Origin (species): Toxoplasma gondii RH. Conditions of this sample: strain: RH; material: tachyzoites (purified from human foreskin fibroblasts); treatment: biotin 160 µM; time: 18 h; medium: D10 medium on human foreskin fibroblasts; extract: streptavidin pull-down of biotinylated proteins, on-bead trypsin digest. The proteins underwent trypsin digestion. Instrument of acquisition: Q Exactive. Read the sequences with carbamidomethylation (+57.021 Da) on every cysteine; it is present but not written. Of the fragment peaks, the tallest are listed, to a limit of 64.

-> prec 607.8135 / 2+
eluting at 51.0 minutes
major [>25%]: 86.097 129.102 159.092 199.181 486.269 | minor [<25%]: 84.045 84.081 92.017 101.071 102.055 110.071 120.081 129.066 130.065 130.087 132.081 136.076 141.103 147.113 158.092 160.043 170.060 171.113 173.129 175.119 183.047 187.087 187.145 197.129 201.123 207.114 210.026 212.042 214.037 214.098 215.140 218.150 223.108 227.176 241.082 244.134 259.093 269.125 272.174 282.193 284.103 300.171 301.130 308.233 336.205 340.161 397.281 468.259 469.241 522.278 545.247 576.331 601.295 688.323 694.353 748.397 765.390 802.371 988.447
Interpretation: LLWNSDPGNAK - confident, 99%
Modifications: none
Molecular formula: C54H83N15O17
Share of listed intensity explained: 57%
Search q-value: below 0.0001
Order not shown by the fragments: P7-N9
Assigned peaks:
y1: 147.113
y2: 218.150
y5: 486.269
y6: 601.295
y7: 688.323
y8: 802.371
y9: 988.447
b2: 227.176
y1-H2O: 129.102
y1-NH3: 130.087
y2-NH3: 201.123
y5-NH3: 469.241
a2: 199.181
int PGN: 269.125
int LW-CO: 272.174
int LW: 300.171
int WN: 301.130
int PGNA: 340.161
Imm-K-NH3: 84.081
Imm-L/I: 86.097
Imm-W: 159.092